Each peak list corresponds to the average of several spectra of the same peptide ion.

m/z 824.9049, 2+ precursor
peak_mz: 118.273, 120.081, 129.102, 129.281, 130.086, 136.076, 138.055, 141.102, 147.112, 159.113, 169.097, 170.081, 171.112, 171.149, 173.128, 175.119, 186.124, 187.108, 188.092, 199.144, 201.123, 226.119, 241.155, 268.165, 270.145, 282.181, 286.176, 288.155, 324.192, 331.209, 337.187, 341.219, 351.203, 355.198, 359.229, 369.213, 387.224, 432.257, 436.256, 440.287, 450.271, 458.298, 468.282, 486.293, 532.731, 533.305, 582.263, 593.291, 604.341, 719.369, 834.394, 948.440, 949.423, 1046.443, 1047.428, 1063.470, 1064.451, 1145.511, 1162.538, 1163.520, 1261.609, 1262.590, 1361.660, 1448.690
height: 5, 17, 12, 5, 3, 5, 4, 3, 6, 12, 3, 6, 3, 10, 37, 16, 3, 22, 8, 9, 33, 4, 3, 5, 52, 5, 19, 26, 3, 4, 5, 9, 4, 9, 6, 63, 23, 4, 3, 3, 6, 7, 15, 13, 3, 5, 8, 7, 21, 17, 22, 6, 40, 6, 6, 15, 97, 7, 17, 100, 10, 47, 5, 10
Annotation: 175.119 y1 +R; 331.209 y3 +GV; 432.257 y4 +T; 533.305 y5 +T; 604.341 y6 +A; 719.369 y7 +D; 834.394 y8 +D; 949.423 y9 +N[Deamidated]; 1064.451 y10 +N[Deamidated]; 532.731 y10^2; 1163.520 y11 +V; 582.263 y11^2; 1262.590 y12 +V; 1361.660 y13 +V; 1448.690 y14 +S; 201.123 b2 +SI; 288.155 b3 +S; 387.224 b4 +V; 486.293 b5 +V; 1046.443 y10-H2O; 1047.428 y10-NH3; 1145.511 y11-H2O; 270.145 b3-H2O; 369.213 b4-H2O; 468.282 b5-H2O; 173.128 a2; 359.229 a4; 458.298 a5; 159.113 SV-CO internal; 169.097 SV-H2O internal; 171.149 VV-CO internal; 187.108 SV internal; 199.144 VV internal; 268.165 SVV-H2O internal; 286.176 SVV internal
Peptide call: SISVVVN[Deamidated]N[Deamidated]DDATTGVR
Confidence: confident
Formula: C67H113N19O29
Calculated monoisotopic mass: 1647.7952 Da
Explained intensity: 80%
Protein: Bifunctional aspartokinase/homoserine dehydrogenase 1 (thrA, P00561)
Residues: 438-453
Taxon: Escherichia coli
Order not shown by the fragments: S1-I2, G14-V15

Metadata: Sample species: Escherichia coli. Fragmentation by HCD.